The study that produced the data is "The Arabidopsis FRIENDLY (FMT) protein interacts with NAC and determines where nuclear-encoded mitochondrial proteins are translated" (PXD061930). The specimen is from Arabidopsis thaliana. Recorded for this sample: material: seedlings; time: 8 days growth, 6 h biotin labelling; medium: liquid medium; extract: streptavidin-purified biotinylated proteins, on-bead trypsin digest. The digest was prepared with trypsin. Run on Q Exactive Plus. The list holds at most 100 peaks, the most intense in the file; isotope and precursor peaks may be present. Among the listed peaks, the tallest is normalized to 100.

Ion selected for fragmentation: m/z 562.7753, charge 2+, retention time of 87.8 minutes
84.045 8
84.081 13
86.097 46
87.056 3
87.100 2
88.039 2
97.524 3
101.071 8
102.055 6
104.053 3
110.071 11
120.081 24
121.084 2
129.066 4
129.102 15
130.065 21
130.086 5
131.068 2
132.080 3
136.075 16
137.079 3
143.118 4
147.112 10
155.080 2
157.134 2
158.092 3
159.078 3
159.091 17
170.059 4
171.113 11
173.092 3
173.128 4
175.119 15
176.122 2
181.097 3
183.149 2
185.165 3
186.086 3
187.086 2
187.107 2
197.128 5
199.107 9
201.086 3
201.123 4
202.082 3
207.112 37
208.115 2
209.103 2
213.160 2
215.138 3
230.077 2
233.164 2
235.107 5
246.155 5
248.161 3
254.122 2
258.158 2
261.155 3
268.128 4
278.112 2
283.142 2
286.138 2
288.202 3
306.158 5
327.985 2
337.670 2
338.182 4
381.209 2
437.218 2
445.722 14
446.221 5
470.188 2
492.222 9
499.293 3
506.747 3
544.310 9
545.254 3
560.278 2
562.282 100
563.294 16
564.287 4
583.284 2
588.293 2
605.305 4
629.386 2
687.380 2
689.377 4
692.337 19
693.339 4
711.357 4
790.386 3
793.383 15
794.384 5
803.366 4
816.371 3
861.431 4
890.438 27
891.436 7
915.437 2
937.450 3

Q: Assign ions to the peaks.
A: y1 +R = 175.12, y2 +M = 306.16, y4 +GE = 492.22, y5 +I = 605.31, y6 +S = 692.34, y7 +T = 793.38, y8 +P = 890.44, y8²⁺ = 445.72, b2 +SF = 235.11, y1-NH3 = 158.09, y6-H2O²⁺ = 337.67, a2 = 207.11, int(IG-CO) = 143.12, int(IG) = 171.11, int(SI-CO) = 173.13, int(PT-H2O) = 181.10, int(PT) = 199.11, int(SI) = 201.12, int(PTS-H2O) = 268.13, int(PTS) = 286.14, immonium E-H2O = 84.05, immonium L/I = 86.10, immonium E = 102.06, immonium M = 104.05, immonium F = 120.08, immonium L/I iso1 = 87.10, immonium F iso1 = 121.08, y1 iso1 = 176.12, a2 iso1 = 208.12, y8²⁺ iso1 = 446.22, y6 iso1 = 693.34, y7 iso1 = 794.38, y8 iso1 = 891.44

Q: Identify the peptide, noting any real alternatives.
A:
- SFPTSIGEMR (confidence 99%)

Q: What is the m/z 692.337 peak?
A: The peak at m/z 692.337 is y6: the last 6 residues (SIGEMR), charge 1+.

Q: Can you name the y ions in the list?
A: y1, y2, y4, y5, y6, y7 and y8.